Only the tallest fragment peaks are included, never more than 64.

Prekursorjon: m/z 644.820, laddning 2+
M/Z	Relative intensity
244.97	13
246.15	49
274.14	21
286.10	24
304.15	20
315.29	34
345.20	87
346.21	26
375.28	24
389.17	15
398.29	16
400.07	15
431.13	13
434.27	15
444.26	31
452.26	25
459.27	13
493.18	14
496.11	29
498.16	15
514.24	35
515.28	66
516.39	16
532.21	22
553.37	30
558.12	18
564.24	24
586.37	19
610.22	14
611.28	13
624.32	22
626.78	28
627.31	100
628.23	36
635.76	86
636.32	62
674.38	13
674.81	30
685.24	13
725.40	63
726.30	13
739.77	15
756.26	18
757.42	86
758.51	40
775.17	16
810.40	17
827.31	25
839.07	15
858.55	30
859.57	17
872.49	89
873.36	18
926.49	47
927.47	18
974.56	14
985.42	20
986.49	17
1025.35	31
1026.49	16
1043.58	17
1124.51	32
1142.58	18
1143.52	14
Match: EGDETNGAAVVVK
Match confidence: near certain
Modified residues: none
Chemical formula: C53H89N15O22
Source protein: HAD-like domain-containing protein (AB1Y20_014827, A0AB34JVD6)
Organism: Prymnesium parvum
Observed mass: 1287.625 Da
Ion assignments: y2 (246.15), a3 (274.14), y3 (345.20), b4 (431.13), y4 (444.26), y5 (515.28), y5 13C (516.39), b5 (532.21), y6 (586.37), precursor-H2O++ (635.76), b7-H2O (685.24), b8-H2O (756.26), y8 (757.42), y8 13C (758.51), b9-H2O (827.31), y9 (858.55), y9 13C (859.57), b12-H2O (1124.51), b12 (1142.58), b12 13C (1143.52)

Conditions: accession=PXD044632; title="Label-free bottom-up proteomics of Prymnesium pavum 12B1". The material is from Prymnesium parvum. Sample details: strain: 12B1; material: lyophilized cell pellet; extract: tryptic peptides (urea/SDS lysate). Proteins were proteolysed with trypsin. The measurements used Orbitrap Fusion as the mass spectrometer and CID for fragmentation. MS2 resolution: low (0.5 m/z tolerance).